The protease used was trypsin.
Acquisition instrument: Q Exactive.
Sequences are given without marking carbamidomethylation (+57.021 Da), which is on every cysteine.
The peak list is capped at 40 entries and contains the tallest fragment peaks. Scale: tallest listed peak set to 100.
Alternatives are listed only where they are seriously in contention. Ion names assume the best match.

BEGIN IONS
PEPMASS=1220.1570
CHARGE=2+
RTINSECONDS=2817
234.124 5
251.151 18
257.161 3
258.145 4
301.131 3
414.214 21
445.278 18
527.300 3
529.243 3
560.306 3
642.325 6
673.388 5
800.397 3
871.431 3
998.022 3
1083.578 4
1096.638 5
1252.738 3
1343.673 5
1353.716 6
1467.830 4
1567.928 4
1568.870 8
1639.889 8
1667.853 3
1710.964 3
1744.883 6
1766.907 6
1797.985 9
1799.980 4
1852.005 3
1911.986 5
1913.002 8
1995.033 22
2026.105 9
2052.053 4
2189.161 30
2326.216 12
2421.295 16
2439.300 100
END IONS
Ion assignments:
445.28	y4
560.31	y5
673.39	y6
1096.64	y10
1252.74	y11
1467.83	y13
1568.87	y14
1710.96	y16
1797.99	y17
1913.00	y18
2026.11	y19
2189.16	y20
2326.22	y21
251.15	b2
414.21	b3
527.30	b4
642.33	b5
800.40	b7
871.43	b8
1343.67	b12
1667.85	b15
1766.91	b16
1995.03	b18
998.02	b18 2+
2052.05	b19
257.16	y2-H2O
258.15	y2-NH3
2439.30	precursor
301.13	internal HY
529.24	internal HYLD
Matches:
  IHYLDSAATSQRPQVVLDGLQK, 99%
Modifications: none; Chemical formula: C107H175N31O34; Theoretical neutral mass: 2438.2918 Da; Cleavages seen: 16 of 21; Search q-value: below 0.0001; Order taken from the database: S10-Q11, P13-V15, L20-K22